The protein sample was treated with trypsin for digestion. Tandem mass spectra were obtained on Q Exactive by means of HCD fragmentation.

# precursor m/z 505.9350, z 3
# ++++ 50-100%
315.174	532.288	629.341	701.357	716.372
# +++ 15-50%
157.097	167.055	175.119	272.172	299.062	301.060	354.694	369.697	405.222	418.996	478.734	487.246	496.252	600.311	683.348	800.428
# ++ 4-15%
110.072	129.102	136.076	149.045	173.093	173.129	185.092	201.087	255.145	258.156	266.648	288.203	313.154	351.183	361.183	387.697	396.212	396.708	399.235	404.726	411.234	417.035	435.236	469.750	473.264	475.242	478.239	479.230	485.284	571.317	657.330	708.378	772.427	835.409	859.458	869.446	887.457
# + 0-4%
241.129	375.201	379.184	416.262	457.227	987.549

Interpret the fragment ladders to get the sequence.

The precursor's neutral mass is 1514.783 Da, given m/z 505.9350 and charge 3+.

y series from the C-terminal end, starting value H2O + H+ (19.018):
y1 175.119: +156.101 = R
y2 272.172: +97.053 = P
y3 435.236: +163.064 = Y
y4 532.288: +97.052 = P
y5 629.341: +97.053 = P
y6 716.372: +87.031 = S
Difference between MH+ and the last y ion: 799.42 = a stretch that the mass alone does not identify

b ions, from the N-terminus, starting at a proton (1.007):
b2 258.156: +257.149 = a mass that would fit E + K, or R + T
b4 485.284: +227.128 = a mass that would fit A + R, or L/I + N, or Q + V
b5 600.311: +115.027 = D
b6 701.357: +101.046 = T
b7 800.428: +99.071 = V
b8 887.457: +87.029 = S

What the steps support is <257.149><227.128>DTVSPPYPR; they leave the rest open.

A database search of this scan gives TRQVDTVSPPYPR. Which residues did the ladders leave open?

257.149 Da is TR, whose residues add up to 257.149.
227.128 Da is QV, whose residues add up to 227.127.
The peptide's calculated mass is 1514.784 Da.

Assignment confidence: 99%
What each peak is: {"136.076": "immonium Y", "157.097": "internal SP-CO", "175.119": "y(1)", "185.092": "internal SP", "241.129": "b(2)-NH3", "255.145": "y(2)-NH3", "258.156": "b(2)", "266.648": "y(4)^2", "272.172": "y(2)", "315.174": "y(5)^2", "351.183": "b(6)^2", "435.236": "y(3)", "485.284": "b(4)", "532.288": "y(4)", "600.311": "b(5)", "629.341": "y(5)", "683.348": "b(6)-H2O", "701.357": "b(6)", "716.372": "y(6)", "772.427": "a(7)", "800.428": "b(7)", "859.458": "a(8)", "869.446": "b(8)-H2O", "887.457": "b(8)"}